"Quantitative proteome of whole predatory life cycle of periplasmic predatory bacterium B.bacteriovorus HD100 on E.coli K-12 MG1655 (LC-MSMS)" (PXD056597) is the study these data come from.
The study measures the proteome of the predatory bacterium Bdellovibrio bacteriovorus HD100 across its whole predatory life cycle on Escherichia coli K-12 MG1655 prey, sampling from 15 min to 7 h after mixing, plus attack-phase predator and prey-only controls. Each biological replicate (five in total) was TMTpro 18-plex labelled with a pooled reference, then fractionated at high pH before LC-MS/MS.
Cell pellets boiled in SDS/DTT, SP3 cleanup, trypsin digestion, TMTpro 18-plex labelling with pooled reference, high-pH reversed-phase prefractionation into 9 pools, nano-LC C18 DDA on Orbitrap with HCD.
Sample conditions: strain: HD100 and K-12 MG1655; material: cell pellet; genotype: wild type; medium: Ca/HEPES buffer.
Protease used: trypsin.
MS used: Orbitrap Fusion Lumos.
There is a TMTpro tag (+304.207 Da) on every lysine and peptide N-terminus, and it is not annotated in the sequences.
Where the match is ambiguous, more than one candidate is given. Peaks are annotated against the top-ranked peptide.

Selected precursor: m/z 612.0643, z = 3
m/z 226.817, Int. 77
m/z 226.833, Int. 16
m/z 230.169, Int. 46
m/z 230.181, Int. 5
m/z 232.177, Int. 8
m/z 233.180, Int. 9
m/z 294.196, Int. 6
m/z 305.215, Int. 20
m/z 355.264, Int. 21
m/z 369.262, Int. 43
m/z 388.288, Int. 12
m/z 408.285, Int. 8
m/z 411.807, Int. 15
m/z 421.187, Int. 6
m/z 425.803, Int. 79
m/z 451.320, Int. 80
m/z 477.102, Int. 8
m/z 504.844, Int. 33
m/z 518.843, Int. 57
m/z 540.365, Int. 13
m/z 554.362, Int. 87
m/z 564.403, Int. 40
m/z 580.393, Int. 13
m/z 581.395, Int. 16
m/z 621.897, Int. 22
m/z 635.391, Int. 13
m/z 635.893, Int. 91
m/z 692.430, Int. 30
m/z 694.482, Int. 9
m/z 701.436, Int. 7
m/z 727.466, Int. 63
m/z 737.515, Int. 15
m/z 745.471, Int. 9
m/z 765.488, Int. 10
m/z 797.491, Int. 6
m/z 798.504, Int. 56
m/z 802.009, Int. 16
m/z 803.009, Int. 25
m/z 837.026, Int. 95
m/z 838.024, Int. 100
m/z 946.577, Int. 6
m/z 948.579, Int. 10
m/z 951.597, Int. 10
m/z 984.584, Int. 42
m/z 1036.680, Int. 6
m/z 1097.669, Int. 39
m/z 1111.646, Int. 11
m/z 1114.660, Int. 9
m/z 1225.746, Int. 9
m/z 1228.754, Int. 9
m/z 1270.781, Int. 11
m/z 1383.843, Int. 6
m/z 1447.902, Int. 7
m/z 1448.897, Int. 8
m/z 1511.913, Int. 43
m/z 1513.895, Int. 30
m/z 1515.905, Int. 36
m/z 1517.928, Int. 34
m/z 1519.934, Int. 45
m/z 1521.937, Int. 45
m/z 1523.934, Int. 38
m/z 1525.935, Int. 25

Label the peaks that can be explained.
305.215 -> tag ion | 369.262 -> b1++ | 421.187 -> internal WAY | 425.803 -> b2++ | 451.320 -> y1 | 518.843 -> b3++ | 554.362 -> b4++ | 564.403 -> y2 | 635.893 -> b5++ | 692.430 -> b6++ | 727.466 -> y3 | 737.515 -> b1 | 798.504 -> y4 | 984.584 -> y5 | 1036.680 -> b3 | 1097.669 -> y6 | 1270.781 -> b5

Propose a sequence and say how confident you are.
1. KLWAYIK [99%]

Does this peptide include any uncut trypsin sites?
1 left uncut: after K1.

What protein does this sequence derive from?
DM2 domain-containing protein (Bd1337, Q6MNC2), residues 91 to 97.